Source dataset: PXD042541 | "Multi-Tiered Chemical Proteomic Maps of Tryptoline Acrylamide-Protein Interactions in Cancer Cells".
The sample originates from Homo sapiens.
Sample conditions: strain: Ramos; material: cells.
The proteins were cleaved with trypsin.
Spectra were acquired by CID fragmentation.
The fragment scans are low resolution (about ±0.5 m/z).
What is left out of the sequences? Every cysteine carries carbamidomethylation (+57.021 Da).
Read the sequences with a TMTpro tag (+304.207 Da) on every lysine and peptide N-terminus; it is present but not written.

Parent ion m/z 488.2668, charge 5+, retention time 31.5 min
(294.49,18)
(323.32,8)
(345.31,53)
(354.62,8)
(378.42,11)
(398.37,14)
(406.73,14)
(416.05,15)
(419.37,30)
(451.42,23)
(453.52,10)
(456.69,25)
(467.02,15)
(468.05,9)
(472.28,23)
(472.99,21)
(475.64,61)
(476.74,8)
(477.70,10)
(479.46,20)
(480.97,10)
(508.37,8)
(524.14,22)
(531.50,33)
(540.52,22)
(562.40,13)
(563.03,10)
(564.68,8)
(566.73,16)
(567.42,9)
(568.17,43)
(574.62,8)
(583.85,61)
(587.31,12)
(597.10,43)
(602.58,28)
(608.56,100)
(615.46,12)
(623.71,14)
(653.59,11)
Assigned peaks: 451.42: y1 +K; 345.31: y3++ +TH; 597.10: y7++; 653.59: y8++ +L; 608.56: y13+++; 419.37: b1 +N; 615.46: b3 +PV; 531.50: b7++; 566.73: b8++ +A; 583.85: b13+++; 587.31: a3
Peptide matches:
1. NPVHN[Deamidated]GHALLM[Oxidation]QDTHK [fairly confident, 85%]
2. other [doubtful, 15%]
Mods: deamidation on N5 and oxidation on M11 | Molecular formula: C93[13C]14H171N27[15N]4O31S | Theoretical neutral mass: 2436.2829 Da | Error: +6.0 ppm | Bond coverage: 7 of 15 | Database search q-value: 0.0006 | Protein's organism: Homo sapiens | Observed mass: 2436.298 Da | Order not fixed by the main ion series: P2-V3, H4-H7, L10-D13, T14-H15